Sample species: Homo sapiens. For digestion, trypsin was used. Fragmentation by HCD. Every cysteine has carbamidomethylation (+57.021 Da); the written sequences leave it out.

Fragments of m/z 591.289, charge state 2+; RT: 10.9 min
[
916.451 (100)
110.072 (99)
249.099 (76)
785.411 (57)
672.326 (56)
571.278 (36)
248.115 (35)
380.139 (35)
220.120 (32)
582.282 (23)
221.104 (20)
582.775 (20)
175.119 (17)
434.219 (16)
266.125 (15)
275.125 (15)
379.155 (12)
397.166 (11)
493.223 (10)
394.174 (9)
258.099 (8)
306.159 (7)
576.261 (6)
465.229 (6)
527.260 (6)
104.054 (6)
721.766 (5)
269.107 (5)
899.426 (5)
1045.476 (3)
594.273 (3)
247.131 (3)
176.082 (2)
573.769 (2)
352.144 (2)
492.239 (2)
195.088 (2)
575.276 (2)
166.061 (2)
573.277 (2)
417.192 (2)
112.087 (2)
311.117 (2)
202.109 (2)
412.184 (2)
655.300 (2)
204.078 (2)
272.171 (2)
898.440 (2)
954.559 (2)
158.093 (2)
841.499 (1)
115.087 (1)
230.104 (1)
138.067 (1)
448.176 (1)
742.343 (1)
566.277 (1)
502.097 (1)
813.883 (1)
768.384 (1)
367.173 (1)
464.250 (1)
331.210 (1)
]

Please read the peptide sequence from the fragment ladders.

The uncharged mass of the precursor at m/z 591.289 (2+) is 1180.563 Da.

Starting from water plus a proton (19.018), the y series reads from the C-terminus:
y1 175.119: +156.101 = R
y2 306.159: +131.040 = M
y3 434.219: +128.060 = Q
y4 571.278: +137.059 = H
y5 672.326: +101.048 = T
y6 785.411: +113.085 = L/I
y7 916.451: +131.040 = M
Remainder from the last y ion to MH+: 265.12 = a gap that may be H + Q (this step gives no order)

Take a proton (1.007) as the start and read the b series from the N-terminus:
b2 266.125: +265.118 = a gap that may be H + Q (this step gives no order)
b3 397.166: +131.041 = M

So far the sequence reads {265.118}MLTHQMR, with masses in place of the unread parts. L stands for leucine or isoleucine, which have the same mass.

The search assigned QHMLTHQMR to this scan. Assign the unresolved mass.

Gap 265.118 -> QH (265.117)
Its calculated mass is 1180.559 Da, and the precursor gives 1180.563.

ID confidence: 0.99
Peaks accounted for: 175.119 is y1+, 306.159 is y2+, 434.219 is y3+, 571.278 is y4+, 672.326 is y5+, 785.411 is y6+, 916.451 is y7+, 527.260 is y8++, 266.125 is b2+, 397.166 is b3+, 158.093 is y1-NH3+, 417.192 is y3-NH3+, 655.300 is y5-NH3+, 768.384 is y6-NH3+, 898.440 is y7-H2O+, 899.426 is y7-NH3+, 248.115 is b2-H2O+, 249.099 is b2-NH3+, 379.155 is b3-H2O+, 380.139 is b3-NH3+, 492.239 is b4-H2O+, 493.223 is b4-NH3+, 594.273 is b5-NH3+, 582.282 is parent-H2O++, 582.775 is parent-NH3++, 269.107 is int HM, 367.173 is int THQ, 104.054 is immonium M, 110.072 is immonium H, 112.087 is immonium R-NH3